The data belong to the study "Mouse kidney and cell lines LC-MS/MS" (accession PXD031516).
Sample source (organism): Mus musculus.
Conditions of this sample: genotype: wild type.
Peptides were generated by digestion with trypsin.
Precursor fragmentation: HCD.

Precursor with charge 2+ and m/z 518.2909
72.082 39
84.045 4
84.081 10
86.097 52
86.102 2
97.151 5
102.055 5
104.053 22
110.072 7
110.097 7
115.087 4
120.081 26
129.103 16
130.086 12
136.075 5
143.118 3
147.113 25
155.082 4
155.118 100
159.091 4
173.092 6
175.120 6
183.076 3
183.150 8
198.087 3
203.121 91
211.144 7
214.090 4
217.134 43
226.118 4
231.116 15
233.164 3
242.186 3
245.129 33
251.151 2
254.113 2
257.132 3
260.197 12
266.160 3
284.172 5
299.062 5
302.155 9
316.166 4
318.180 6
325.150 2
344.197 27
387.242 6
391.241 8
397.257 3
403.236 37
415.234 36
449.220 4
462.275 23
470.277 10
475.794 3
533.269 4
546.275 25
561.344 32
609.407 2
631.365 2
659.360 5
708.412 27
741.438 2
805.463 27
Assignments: 203.12 is a2, 86.10 is immonium L/I, 217.13 is internal PF-CO, 72.08 is immonium V, 403.24 is y7 2+, 415.23 is internal PFVA, 245.13 is internal PF, 561.34 is y5, 805.46 is y7, 708.41 is y6, 344.20 is internal PFV, 120.08 is immonium F, 546.28 is internal PFVAM, 147.11 is y1, 462.28 is y4, 104.05 is immonium M, 129.10 is y1-H2O, 231.12 is b2, 130.09 is y1-NH3, 260.20 is y2, 84.08 is immonium K-NH3, 302.16 is internal VAM, 391.24 is y3, 318.18 is internal FVA, 659.36 is internal PFVAMI, 449.22 is internal FVAM, 316.17 is internal AMI, 242.19 is y2-H2O
Sequences that fit: {"VMPFVAMIK": "99%"}
Modified residues: none | Monoisotopic mass: 1034.5657 Da | Precursor mass error: +1.5 ppm | Intensity explained: 73% | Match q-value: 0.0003 | Observed mass: 1034.567 Da | Residues whose order the peaks leave open: V1-M2